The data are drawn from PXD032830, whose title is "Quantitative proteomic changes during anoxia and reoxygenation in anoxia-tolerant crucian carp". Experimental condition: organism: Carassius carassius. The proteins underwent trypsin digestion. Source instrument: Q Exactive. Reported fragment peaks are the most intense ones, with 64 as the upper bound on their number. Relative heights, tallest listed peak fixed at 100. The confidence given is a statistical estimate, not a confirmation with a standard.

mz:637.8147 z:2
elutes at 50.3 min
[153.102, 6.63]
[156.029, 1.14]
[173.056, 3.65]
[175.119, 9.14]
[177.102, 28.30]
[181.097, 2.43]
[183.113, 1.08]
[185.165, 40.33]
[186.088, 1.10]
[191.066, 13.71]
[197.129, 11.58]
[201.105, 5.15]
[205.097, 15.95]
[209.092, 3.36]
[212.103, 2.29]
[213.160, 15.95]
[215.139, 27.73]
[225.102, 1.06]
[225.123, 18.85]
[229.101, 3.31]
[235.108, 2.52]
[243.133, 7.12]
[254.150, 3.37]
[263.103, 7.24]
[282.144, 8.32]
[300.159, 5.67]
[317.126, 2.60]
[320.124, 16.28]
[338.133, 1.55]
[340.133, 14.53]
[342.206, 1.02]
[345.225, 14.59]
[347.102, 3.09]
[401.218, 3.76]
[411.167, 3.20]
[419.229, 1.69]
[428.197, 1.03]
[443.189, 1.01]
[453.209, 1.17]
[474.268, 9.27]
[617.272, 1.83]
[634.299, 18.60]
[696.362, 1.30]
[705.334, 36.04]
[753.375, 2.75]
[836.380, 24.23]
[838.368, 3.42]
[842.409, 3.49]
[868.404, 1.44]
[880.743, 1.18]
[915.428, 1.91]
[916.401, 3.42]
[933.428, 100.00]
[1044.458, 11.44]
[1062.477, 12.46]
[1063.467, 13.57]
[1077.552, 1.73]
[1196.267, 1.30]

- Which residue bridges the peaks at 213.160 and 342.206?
  A gap of 129.046 fits glutamate (E), residue mass 129.043.

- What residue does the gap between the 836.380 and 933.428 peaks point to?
  The spacing comes out at 97.048. That corresponds to proline (P), residue mass 97.053.

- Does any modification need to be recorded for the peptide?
  Yes, record carbamidomethylation on C7.

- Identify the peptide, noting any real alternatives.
  VIEPMAC(cam)EGLR, probability 0.99

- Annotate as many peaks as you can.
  {"933.428": "y8", "185.165": "a2", "705.334": "y6", "215.139": "internal IE-CO", "836.380": "y7", "225.123": "internal IE-H2O", "634.299": "y5", "213.160": "b2", "345.225": "y3", "1062.477": "y9", "1044.458": "y9-H2O", "474.268": "y4", "175.119": "y1", "243.133": "internal IE", "201.105": "internal PM-CO", "916.401": "y8-NH3", "229.101": "internal PM", "347.102": "internal C(cam)EG", "915.428": "y8-H2O", "617.272": "y5-NH3", "342.206": "b3"}